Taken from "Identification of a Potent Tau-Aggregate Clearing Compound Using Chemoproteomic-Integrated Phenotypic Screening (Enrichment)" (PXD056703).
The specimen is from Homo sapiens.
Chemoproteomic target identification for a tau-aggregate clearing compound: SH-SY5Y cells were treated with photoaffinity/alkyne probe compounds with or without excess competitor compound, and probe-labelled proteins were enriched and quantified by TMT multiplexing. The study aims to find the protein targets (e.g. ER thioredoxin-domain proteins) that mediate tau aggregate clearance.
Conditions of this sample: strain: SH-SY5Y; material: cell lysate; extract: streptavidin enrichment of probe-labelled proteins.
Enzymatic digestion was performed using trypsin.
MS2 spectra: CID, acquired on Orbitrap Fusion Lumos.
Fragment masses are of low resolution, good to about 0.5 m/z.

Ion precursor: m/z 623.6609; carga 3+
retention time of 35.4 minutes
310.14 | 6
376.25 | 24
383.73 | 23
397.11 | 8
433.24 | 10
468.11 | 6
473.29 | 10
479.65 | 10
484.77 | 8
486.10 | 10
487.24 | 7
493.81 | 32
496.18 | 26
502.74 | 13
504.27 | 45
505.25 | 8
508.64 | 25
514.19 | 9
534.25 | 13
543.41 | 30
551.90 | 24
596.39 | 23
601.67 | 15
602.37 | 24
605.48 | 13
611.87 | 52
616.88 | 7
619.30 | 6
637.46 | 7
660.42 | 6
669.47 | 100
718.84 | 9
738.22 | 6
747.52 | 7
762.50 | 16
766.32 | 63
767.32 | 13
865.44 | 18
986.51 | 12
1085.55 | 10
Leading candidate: ESESVDK(+229.16)VM(+15.99)DQK(+229.16), probability 0.99
Theoretical neutral mass: 1867.9603 Da
Precursor error: +0.3 ppm
Taxon: Homo sapiens
Observed mass: 1867.961 Da
Order not shown by the fragments: E1-S2
Peak identities: y_3(2+) (310.14), y_1 (376.25), y_4(2+) (383.73), y_5(2+) or b_4 (433.24), y_8(3+) (479.65), b_7-18(2+) (493.81), b_7(2+) (502.74), y_2 (504.27), y_2 13C (505.25), y_9(3+) (508.64), b_5-18 (514.19), b_8-18(2+) (543.41), y_10(3+) (551.90), y_3-17 (602.37), y_6(2+) (611.87), b_9-18(2+) (616.88), y_3 (619.30), y_7-18(2+) (660.42), y_7(2+) (669.47), y_8(2+) (718.84), b_11(2+) (747.52), y_9(2+) (762.50), y_4 (766.32), y_4 13C (767.32), y_5 (865.44), b_7-18 (986.51), b_8-18 (1085.55)